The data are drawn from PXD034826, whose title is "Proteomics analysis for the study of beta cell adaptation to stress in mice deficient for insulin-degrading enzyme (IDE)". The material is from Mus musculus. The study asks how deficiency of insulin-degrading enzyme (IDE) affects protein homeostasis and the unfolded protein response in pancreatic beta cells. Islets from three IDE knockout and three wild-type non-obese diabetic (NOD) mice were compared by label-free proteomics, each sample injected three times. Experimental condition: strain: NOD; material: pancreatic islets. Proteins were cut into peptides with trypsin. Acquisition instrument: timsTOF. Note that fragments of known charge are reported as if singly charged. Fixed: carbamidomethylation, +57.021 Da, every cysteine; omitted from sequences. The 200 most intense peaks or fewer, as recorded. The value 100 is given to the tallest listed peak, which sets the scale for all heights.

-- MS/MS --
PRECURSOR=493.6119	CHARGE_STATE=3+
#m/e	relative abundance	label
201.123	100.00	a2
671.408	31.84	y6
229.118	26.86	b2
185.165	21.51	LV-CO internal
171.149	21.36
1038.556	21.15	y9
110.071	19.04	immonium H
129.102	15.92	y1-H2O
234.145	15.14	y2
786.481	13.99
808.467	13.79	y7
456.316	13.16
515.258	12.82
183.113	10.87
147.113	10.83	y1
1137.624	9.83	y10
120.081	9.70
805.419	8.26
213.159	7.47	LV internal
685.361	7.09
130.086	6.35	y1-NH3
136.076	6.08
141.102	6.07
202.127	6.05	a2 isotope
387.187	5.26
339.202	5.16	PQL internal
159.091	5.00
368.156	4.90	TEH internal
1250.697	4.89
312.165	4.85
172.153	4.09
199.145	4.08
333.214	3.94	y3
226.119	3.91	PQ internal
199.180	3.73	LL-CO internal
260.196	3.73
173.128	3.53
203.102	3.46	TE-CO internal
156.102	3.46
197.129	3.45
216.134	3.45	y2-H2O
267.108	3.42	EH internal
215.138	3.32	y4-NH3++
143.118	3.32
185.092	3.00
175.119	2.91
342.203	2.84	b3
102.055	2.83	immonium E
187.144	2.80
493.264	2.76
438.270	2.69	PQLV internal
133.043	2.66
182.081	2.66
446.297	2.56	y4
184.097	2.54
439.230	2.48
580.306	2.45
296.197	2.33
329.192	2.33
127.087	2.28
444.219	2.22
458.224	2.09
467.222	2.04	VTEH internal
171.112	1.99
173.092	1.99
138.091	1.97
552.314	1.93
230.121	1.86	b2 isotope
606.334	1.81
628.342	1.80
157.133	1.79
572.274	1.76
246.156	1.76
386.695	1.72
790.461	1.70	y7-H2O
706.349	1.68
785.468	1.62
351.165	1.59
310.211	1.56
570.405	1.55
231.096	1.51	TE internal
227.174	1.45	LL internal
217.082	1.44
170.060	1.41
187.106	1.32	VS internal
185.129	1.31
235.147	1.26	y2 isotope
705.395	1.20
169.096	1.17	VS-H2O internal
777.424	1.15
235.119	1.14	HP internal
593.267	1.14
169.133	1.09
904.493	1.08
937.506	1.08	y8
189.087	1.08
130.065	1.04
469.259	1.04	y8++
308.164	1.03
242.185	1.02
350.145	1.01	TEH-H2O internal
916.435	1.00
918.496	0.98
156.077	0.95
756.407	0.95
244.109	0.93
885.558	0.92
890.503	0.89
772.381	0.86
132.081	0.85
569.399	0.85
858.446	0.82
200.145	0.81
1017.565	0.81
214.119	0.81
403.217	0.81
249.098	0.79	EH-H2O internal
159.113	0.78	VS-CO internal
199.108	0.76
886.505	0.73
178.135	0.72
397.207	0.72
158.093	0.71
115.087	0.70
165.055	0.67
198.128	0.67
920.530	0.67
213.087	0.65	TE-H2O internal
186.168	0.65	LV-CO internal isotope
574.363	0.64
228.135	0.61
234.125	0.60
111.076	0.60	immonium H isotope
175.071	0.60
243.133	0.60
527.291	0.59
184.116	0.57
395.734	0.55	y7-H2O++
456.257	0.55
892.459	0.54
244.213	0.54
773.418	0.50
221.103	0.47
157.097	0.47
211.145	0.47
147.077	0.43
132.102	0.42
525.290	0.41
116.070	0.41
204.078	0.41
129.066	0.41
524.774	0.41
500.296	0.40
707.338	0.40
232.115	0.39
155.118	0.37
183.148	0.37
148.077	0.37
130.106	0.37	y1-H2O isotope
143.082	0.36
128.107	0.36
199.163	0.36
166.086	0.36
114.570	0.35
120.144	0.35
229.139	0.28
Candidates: {"DLLVTEHPQLVSK": "99%"}
PTMs: none
Calculated monoisotopic mass: 1477.8140 Da
Precursor mass error: -0.1 ppm
Bond coverage: 10 of 12
Protein's organism: Mus musculus
Observed mass: 1477.814 Da
Order not shown by the fragments: D1-L2, P8-Q9